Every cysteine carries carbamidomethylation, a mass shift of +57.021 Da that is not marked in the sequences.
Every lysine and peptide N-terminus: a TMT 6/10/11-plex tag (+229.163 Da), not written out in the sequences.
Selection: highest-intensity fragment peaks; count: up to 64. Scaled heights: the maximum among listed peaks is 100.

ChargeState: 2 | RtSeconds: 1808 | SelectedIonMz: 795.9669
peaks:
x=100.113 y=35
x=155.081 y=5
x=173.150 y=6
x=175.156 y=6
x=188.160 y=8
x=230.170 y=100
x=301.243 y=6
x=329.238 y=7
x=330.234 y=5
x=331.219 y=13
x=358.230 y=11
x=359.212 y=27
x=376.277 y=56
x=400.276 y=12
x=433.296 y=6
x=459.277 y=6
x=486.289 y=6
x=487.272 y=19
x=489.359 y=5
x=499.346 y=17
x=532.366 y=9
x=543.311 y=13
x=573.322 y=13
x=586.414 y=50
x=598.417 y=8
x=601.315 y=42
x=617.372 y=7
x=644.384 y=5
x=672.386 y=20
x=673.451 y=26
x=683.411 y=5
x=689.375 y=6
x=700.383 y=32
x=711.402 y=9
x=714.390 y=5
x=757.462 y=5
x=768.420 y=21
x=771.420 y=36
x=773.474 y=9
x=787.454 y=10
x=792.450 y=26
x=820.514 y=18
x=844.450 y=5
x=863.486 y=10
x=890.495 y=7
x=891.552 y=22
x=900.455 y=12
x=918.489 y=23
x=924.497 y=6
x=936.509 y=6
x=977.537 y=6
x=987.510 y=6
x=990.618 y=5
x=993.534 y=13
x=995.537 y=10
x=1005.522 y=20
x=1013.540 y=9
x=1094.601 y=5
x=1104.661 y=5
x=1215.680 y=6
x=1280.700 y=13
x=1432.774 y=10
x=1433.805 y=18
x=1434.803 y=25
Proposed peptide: EQNVAFSPLK
Est. probability: 99%
Could also be: none in contention
Mods: only the fixed ones | Chemical formula: C67[13C]8H121N15[15N]2O20 | Precursor error: +0.6 ppm | Intensity explained: 58% | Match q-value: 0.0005 | Protein: Dihydropyrimidine dehydrogenase [NADP(+)] (DPYD, Q12882) | Organism: Homo sapiens | Observed mass: 1589.919 Da | Residues the ladder does not order: none
Matched peaks:
mz,ion
376.277,y_1
489.359,y_2
586.414,y_3
673.451,y_4
820.514,y_5
891.552,y_6
990.618,y_7
1104.661,y_8
359.212,b_1
487.272,b_2
601.315,b_3
700.383,b_4
771.420,b_5
918.489,b_6
1005.522,b_7
987.510,b_7-H2O
331.219,a_1
459.277,a_2
573.322,a_3
672.386,a_4
890.495,a_6
787.454,precursor-NH3^2
230.170,cleaved tag

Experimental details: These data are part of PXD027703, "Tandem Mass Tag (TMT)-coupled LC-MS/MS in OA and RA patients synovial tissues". Species of origin: Homo sapiens. Conditions of this sample: run type: fraction series; material: synovial tissue; mixed groups: rheumatoid arthritis pools and osteoarthritis pools; extract: high pH reversed-phase peptide fraction. The peptides result from digestion with trypsin. Run on Q Exactive, fragmented with HCD.